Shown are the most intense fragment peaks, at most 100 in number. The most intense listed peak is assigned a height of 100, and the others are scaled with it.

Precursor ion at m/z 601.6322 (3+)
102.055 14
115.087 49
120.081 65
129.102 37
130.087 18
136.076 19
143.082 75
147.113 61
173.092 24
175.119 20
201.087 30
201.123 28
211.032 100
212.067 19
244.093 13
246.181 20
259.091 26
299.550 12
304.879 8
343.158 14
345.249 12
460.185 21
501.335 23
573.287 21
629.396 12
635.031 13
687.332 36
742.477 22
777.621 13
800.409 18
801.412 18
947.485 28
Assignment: AAEEVQDLFINHNFR
Confidence in the match: 90%
Modified residues: none
Elemental formula: C80H119N23O25
Calculated monoisotopic mass: 1801.8747 Da
Error: +0.0 ppm
Explained intensity: 40%
Backbone bonds with an ion: 6 of 14
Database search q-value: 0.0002
Species: Bacillus subtilis
Measured neutral mass: 1801.875 Da
Residues whose order the peaks leave open: E3-L8, H12-F14
Ions assigned:
102.06 imm E
115.09 a(2)
120.08 imm F
143.08 b(2)
175.12 y(1)
343.16 int. VQD
573.29 y(4)
687.33 y(5)
800.41 y(6)
801.41 y(6) 13C
947.49 y(7)

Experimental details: The sample was prepared from Bacillus subtilis subsp. subtilis str. 168. Experimental condition: strain: 168. Digestion protease: trypsin. Spectra from Q Exactive.